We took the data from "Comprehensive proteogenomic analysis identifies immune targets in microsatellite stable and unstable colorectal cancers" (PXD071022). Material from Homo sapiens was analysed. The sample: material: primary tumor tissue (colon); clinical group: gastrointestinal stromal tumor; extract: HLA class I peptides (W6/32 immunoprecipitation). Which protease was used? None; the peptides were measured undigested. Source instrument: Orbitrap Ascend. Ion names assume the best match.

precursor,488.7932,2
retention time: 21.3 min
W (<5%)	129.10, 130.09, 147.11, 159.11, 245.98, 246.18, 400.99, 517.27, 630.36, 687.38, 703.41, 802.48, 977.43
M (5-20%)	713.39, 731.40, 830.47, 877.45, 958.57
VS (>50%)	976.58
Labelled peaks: y1-H2O at 129.10 | y1-NH3 at 130.09 | y1 at 147.11 | y2 at 246.18 | b5 at 517.27 | b6 at 630.36 | a7 at 703.41 | b7-H2O at 713.39 | b7 at 731.40 | a8 at 802.48 | b8 at 830.47 | prec at 976.58
Matches:
* RTSATLTVK: 99%
PTMs: none
Molecular formula: C41H77N13O14
Share of listed intensity explained: 88%
Cleavages seen: 4 of 8
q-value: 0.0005
Protein: Obscurin (OBSCN, Q5VST9)
Measured neutral mass: 975.572 Da